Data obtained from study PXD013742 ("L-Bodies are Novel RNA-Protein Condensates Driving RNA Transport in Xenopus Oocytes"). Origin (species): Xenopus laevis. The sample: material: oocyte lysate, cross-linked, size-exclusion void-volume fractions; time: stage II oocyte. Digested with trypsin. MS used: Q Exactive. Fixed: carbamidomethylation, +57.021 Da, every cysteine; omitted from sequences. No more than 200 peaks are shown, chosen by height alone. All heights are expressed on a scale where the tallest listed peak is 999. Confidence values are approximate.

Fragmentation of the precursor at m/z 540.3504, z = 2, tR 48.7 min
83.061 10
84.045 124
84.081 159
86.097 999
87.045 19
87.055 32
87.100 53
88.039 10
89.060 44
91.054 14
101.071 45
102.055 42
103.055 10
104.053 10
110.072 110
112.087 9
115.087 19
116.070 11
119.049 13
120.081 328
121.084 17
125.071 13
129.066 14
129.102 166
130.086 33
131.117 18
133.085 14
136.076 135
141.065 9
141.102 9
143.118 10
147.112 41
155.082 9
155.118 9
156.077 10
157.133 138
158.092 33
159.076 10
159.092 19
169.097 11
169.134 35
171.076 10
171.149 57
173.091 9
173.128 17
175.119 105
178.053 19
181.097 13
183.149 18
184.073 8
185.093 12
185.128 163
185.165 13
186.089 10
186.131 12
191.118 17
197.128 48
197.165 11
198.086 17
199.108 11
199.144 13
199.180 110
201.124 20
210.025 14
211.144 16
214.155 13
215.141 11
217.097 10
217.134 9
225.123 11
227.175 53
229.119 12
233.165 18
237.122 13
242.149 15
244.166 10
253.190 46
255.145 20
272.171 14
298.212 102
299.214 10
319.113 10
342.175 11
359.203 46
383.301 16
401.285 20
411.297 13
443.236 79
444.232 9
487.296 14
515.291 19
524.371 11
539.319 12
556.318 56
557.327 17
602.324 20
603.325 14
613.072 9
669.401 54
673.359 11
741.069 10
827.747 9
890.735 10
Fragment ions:
y1 +R: 175.119
y2 +P: 272.171
y4 +GN: 443.236
y5 +I: 556.318
y6 +L: 669.401
b2 +AL: 185.128
b3 +L: 298.212
b4 +I: 411.297
y1-17: 158.092
y2-17: 255.145
a2: 157.133
a4: 383.301
int(LL-28): 199.180
int(LL): 227.175
immonium L/I: 86.097
immonium N: 87.055
immonium R-17: 112.087
immonium L/I+i: 87.100
b2+i: 186.131
b3+i: 299.214
Peptide matches:
1. ALLILIGNPR, 99%
Mods: none
Chemical formula: C50H90N14O12
Cleavages seen: 7 of 9
Observed mass: 1078.686 Da
Order not fixed by the main ion series: A1-L2, G7-N8